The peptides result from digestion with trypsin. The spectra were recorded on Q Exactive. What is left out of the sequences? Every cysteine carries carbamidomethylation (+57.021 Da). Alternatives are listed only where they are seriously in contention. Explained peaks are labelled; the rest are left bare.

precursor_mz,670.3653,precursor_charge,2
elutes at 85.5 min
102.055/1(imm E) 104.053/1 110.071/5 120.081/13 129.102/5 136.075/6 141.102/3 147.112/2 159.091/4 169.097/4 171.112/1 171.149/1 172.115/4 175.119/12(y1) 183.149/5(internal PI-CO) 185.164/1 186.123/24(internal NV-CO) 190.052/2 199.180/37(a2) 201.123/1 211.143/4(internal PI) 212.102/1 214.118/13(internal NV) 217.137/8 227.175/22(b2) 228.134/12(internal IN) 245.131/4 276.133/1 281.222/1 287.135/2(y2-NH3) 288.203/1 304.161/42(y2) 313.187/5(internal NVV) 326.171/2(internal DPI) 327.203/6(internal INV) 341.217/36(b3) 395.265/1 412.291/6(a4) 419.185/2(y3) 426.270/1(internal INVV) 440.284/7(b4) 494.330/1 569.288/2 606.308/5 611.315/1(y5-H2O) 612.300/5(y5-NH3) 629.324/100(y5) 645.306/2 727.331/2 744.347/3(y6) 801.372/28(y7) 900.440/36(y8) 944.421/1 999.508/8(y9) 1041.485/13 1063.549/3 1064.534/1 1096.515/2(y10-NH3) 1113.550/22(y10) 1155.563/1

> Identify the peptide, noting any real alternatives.
#1 IINVVGDPIDER (confidence 99%)

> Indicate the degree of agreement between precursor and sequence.
Theory gives m/z 670.3644; the error is then +1.3 ppm.

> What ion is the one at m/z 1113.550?
The peak at m/z 1113.550 is y10: the last 10 residues (NVVGDPIDER), charge 1+.